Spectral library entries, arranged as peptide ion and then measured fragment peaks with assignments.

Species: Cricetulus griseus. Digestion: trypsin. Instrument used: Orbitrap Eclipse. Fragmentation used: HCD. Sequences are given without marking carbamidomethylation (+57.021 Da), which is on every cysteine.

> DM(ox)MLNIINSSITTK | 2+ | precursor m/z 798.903
161.075; 666,
169.041; 774,
175.754; 654,
182.045; 1803,
191.118; 1849,
193.097; 6260,
199.073; 761 = b2-64,
209.960; 777,
218.150; 1399,
219.113; 1169,
221.092; 6646,
226.119; 699,
233.165; 2384,
244.165; 1816,
263.069; 4417 = b2,
292.129; 9604,
333.177; 906,
341.218; 4854 = int. LNI,
349.209; 1321 = y3,
376.098; 1001 = b3-18,
394.109; 3606 = b3,
411.204; 1401,
439.198; 2698,
459.597; 789,
462.225; 988,
462.297; 790 = y4,
568.239; 916,
579.270; 849,
609.285; 1366,
621.226; 1161 = b5,
696.320; 2671,
697.314; 2432,
750.397; 2761 = y7,
767.359; 3171,
769.341; 1233,
863.484; 5674 = y8,
914.425; 3213,
915.428; 6108,
976.566; 1971 = y9,
977.557; 1165,
1026.459; 1545,
1043.473; 4880,
1044.470; 10000,
1058.553; 828,
1090.614; 5718 = y10,
1091.596; 2070,
1156.559; 1904,
1157.548; 6387,
1203.699; 1744 = y11,
1304.637; 2656,
1375.656; 1459
Conf.: 95%

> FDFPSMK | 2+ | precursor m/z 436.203
98.984; 389,
104.052; 138 = imm. M,
110.071; 173,
118.086; 211,
120.080; 10000 = imm. F,
129.102; 373 = y1-18,
130.086; 113 = y1-17,
147.112; 551 = y1,
159.090; 120,
167.080; 160 = int. PS-18,
183.149; 174,
185.091; 283 = int. PS,
189.123; 176,
191.117; 275,
200.139; 203,
210.950; 109,
211.143; 142,
217.097; 928,
217.131; 121 = int. FP-28,
231.622; 101 = y4^2,
235.107; 1786 = a2,
241.657; 175,
245.127; 128 = int. FP,
249.122; 257,
263.070; 129,
263.102; 1398 = b2,
272.170; 105,
277.117; 139,
278.152; 466 = y2,
298.120; 133 = int. PSM-18,
314.149; 123 = int. FPS-18,
316.133; 131 = int. PSM,
332.161; 124 = int. FPS,
347.173; 145 = y3-18,
365.184; 557 = y3,
429.173; 164,
444.228; 322 = y4-18,
462.237; 2559 = y4,
463.247; 398,
482.307; 522,
513.315; 106,
591.291; 359 = y5-18,
609.305; 2300 = y5,
681.442; 100,
706.318; 225 = y6-18,
724.331; 2200 = y6
Conf.: 99%

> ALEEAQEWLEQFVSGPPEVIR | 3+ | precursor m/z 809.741
171.114; 323,
173.128; 445,
175.119; 2568 = y1,
183.149; 377,
185.127; 765 = b2,
200.141; 339,
201.122; 694,
211.108; 1115,
215.138; 372,
216.099; 504,
219.149; 525,
226.118; 349,
227.176; 396,
228.134; 4856,
240.099; 734,
240.132; 389,
243.133; 531,
258.108; 850,
281.113; 404,
286.142; 399,
304.160; 2559,
314.169; 382 = b3,
327.203; 2844,
341.217; 526,
343.161; 966,
344.155; 720,
355.712; 1770 = y6^2,
375.205; 412 = int. QFV,
403.232; 2216,
428.251; 418,
430.233; 660,
440.288; 577,
474.197; 475,
514.254; 510 = b5,
516.312; 1608 = y4,
523.325; 421,
529.287; 690,
541.333; 519,
557.274; 624 = int. QEWL,
594.358; 769,
612.381; 486,
613.366; 1234 = y5,
642.313; 437 = b6,
644.371; 2310,
656.333; 561,
681.374; 470,
710.420; 3015 = y6,
720.418; 536,
731.356; 624,
738.407; 936,
755.402; 560,
756.421; 761,
767.440; 3621 = y7,
771.355; 1000 = b7,
772.429; 2091,
802.386; 488,
830.414; 398,
841.442; 403,
842.439; 726,
845.437; 432,
851.498; 1534,
854.470; 8535 = y8,
859.460; 10000,
869.506; 800,
886.402; 508,
903.416; 547,
953.539; 2482 = y9,
955.509; 670,
957.439; 1298 = b8,
958.427; 460,
965.471; 409,
972.543; 8574,
982.532; 598,
1000.542; 757,
1039.570; 570,
1040.542; 513,
1057.564; 1254,
1058.584; 782,
1070.511; 1186 = b9,
1085.624; 1580,
1100.604; 1230 = y10,
1115.548; 430,
1199.556; 731 = b10,
1200.641; 1606,
1201.666; 995,
1228.667; 793 = y11,
1257.678; 4009,
1310.590; 395 = b11-17,
1327.621; 714 = b11,
1329.633; 537,
1342.700; 822,
1370.756; 401,
1427.787; 1664,
1437.742; 496,
1439.748; 436,
1558.831; 587
Conf.: 99%